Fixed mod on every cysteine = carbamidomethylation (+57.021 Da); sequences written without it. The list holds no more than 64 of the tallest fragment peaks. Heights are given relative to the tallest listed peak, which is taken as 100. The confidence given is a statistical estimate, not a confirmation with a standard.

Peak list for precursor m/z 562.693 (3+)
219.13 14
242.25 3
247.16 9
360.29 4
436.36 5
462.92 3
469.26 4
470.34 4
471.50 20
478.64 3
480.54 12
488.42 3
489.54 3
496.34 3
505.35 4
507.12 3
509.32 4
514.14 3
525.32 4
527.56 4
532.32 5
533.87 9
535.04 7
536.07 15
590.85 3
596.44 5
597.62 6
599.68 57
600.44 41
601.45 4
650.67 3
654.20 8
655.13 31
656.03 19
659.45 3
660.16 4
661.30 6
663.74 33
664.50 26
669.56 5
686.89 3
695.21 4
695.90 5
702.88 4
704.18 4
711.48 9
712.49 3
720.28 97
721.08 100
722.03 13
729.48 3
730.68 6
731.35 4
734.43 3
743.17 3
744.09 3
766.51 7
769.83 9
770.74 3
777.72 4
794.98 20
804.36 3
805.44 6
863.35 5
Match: FVIQGAGAK[Label:2H(4)]VDAVIR[Label:13C(6)]K[Label:2H(4)] (very high)
Mods: a SILAC label on K9, a heavy SILAC label on R15 and a SILAC label on K16; Molecular formula: C70[13C]6H122[2H]8N22O20; Matched intensity: 36%; Cleavages seen: 8 of 15; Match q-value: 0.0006; Source protein: Stalled ribosome sensor GCN1 (GCN1, Q92616); Taxon: Homo sapiens; Neutral mass: 1685.057 Da; Order taken from the database: G5-A6, G7-V10, V13-K16
Assignments:
- 219.13: a(2)
- 247.16: b(2)
- 360.29: b(3)
- 525.32: y(4)
- 536.07: y(10)(2+)
- 596.44: y(5)
- 599.68: y(12)(2+)
- 663.74: y(13)(2+)
- 711.48: y(6)
- 712.49: y(6) M+1
- 720.28: y(14)(2+)
- 769.83: y(15)(2+)

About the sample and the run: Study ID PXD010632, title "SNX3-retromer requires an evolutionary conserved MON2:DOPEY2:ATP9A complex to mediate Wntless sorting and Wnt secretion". Sample: Homo sapiens. Recorded for this sample: strain: RPE-1; material: cell lysate; extract: GFP nanotrap immunoprecipitation; silac channels: GFP (light), GFP-SNX3 (medium), GFP-SNX12 (heavy). The digest was prepared with trypsin. Instrument used: LTQ Orbitrap Velos. Fragmentation used: CID. Fragment masses are of low resolution, good to about 0.5 m/z.